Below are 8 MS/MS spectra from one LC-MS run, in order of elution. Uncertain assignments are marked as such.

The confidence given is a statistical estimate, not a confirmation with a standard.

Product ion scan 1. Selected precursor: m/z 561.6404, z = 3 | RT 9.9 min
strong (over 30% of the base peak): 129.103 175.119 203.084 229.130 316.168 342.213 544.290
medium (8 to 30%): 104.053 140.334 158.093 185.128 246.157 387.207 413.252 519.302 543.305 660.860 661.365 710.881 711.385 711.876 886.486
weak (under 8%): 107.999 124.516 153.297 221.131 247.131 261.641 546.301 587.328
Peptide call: none found

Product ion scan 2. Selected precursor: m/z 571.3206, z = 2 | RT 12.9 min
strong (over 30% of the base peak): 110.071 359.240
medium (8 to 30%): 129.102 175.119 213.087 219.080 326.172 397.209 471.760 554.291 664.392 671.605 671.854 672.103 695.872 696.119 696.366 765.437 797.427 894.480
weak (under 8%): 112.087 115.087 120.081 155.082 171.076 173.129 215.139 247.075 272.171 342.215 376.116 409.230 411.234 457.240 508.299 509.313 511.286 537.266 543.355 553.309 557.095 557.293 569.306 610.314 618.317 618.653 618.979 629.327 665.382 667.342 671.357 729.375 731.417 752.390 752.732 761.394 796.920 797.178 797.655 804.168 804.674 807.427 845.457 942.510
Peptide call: unidentified
Several fragments fit a peptide of similar m/z: DMETGVVHPR (2+), giving y1 175.119, b2 247.075, y2 272.171, b3 376.116, y3 409.230, y4 508.299, y6 664.392, y7 765.437, y8 894.480

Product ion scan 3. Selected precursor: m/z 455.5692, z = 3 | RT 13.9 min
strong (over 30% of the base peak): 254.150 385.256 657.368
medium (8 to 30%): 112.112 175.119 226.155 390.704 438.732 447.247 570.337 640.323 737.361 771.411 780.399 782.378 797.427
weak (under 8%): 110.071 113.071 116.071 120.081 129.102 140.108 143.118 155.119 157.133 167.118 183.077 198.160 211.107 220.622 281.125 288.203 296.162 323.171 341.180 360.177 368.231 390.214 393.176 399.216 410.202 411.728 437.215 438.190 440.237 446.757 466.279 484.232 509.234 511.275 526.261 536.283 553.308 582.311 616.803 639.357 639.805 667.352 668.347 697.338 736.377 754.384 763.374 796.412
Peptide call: ITDGQGRTVDFR, less likely, 30%
Fragment assignments: {"175.119": "y1", "437.215": "y3", "536.283": "y4", "120.081": "immonium F"}

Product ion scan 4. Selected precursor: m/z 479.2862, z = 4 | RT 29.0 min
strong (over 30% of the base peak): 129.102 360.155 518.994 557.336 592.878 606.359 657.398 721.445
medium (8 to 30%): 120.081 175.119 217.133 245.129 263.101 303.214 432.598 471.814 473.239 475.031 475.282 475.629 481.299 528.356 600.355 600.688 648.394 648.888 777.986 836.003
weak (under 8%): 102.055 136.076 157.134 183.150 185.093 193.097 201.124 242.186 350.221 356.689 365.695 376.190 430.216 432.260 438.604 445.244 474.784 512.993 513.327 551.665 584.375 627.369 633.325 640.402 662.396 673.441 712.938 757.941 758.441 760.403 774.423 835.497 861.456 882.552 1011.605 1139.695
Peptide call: no confident match

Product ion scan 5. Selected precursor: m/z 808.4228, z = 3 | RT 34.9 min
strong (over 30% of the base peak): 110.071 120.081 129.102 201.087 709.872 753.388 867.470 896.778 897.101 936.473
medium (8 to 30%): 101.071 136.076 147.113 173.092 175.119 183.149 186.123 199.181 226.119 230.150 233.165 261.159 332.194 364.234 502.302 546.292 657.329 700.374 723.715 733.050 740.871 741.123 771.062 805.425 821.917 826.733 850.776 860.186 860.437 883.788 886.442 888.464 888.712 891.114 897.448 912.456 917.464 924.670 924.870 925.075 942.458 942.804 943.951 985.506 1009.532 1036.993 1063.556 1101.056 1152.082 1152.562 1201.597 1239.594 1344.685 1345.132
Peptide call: no peptide assigned

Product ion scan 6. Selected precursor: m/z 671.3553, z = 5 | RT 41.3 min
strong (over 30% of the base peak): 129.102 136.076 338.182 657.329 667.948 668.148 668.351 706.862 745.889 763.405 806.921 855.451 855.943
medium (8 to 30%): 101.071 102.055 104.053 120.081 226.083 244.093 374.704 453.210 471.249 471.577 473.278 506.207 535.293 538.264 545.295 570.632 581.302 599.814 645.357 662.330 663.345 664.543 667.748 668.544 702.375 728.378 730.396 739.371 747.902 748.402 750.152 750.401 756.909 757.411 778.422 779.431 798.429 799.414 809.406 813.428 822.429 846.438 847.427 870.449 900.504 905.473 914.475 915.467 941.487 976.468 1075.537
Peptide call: unassigned

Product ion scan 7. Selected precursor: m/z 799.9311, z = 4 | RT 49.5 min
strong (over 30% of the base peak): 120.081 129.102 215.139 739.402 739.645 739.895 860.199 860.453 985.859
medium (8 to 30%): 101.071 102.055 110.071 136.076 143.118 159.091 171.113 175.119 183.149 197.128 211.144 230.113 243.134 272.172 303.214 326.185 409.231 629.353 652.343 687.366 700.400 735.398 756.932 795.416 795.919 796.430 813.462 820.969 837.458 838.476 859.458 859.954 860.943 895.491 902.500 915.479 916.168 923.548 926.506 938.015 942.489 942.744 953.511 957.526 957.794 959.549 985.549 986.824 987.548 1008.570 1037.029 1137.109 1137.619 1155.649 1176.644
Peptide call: unidentified

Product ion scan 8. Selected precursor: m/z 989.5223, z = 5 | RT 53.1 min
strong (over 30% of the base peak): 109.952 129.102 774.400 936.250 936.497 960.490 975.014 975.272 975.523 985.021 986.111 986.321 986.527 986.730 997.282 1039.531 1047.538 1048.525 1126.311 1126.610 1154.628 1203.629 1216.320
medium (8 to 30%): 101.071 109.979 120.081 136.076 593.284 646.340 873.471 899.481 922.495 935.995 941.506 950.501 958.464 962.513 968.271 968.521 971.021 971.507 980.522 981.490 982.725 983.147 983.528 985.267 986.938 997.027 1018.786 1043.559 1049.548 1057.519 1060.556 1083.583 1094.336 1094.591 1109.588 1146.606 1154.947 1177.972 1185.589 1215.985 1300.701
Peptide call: unknown

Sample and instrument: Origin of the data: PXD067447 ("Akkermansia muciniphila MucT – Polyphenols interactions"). Species of origin: Akkermansia muciniphila ATCC BAA-835. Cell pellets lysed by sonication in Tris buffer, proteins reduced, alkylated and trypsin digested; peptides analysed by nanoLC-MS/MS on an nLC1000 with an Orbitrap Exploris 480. Experimental condition: strain: MucT (ATCC BAA-835); material: cells; medium: basal medium; treatment: vehicle control; time: 12 h. The enzyme used for digestion was trypsin. Setup: Orbitrap Exploris 480, HCD.